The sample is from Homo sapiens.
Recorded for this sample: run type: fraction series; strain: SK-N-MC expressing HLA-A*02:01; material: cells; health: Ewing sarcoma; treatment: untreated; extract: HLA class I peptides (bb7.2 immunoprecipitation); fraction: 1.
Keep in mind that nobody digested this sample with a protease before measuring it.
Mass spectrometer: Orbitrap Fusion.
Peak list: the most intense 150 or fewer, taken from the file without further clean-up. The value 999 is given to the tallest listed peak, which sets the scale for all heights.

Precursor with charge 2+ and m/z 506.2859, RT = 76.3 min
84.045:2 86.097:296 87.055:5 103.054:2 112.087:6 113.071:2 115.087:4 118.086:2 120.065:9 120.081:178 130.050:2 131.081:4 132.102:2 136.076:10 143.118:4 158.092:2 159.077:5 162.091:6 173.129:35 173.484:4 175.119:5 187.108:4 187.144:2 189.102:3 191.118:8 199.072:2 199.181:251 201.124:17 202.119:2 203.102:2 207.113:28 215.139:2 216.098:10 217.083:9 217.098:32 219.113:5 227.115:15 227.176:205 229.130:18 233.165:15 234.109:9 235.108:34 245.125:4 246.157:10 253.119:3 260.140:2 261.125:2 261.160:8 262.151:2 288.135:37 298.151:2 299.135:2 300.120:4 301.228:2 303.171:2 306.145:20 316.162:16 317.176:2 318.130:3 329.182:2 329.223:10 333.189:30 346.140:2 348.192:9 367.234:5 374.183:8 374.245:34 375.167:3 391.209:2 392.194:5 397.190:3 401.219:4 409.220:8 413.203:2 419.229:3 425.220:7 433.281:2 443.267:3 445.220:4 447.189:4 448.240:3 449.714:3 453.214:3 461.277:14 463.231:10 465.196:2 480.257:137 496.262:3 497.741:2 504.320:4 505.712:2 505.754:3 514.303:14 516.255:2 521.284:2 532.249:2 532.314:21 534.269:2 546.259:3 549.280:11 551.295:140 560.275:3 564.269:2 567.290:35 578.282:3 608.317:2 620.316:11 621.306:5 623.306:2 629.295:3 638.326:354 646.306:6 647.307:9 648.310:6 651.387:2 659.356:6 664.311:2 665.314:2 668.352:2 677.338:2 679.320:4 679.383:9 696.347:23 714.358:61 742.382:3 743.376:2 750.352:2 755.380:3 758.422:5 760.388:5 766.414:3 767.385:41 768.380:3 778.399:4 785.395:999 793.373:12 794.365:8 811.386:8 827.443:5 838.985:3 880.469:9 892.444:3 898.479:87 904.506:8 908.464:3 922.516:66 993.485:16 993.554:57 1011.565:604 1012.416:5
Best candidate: LLFSAFSRA
Confidence: near certain
Molecular formula: C48H74N12O12; Error: +2.3 ppm; Share of listed intensity explained: 86%; Bonds covered: 8 of 8; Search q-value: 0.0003; Precursor neutral mass: 1010.557 Da; Stretches of unproven order: none
Fragment annotation:
immonium L/I 86.097
immonium R-NH3 112.087
immonium F 120.081
internal-SA-CO 131.081
internal-SA 159.077
internal-AF-CO 191.118
a_2 199.181
internal-FS-CO 207.113
internal-FS-H2O 217.098
internal-AF 219.113
b_2 227.176
y_2-NH3 229.130
internal-LF-CO 233.165
internal-FS 235.108
y_2 246.157
internal-LF 261.160
internal-FSA-H2O 288.135
internal-FSA 306.145
y_3-NH3 316.162
y_3 333.189
b_3 374.245
internal-FSR 391.209
internal-LFSA 419.229
a_4 433.281
b_4-H2O 443.267
internal-FSAF 453.214
b_4 461.277
y_4-NH3 463.231
y_4 480.257
a_5 504.320
b_5-H2O 514.303
b_5 532.314
y_5-NH3 534.269
y_5 551.295
y_6-H2O 620.316
y_6-NH3 621.306
y_6 638.326
a_6 651.387
b_6 679.383
b_7 766.414
y_7-H2O 767.385
y_7 785.395
y_8-H2O 880.469
y_8 898.479
b_8-H2O 904.506
b_8 922.516
precursor 1011.565
Likely co-fragmented peptide: SLFSETINT, 2+, precursor 506.25. Ions: y_1 120.065, b_2 201.124, y_2 234.109, b_3 348.192, y_4 448.240, b_5 564.269, y_6 664.311, b_6 665.314, b_7 778.399, y_7 811.386, b_8 892.444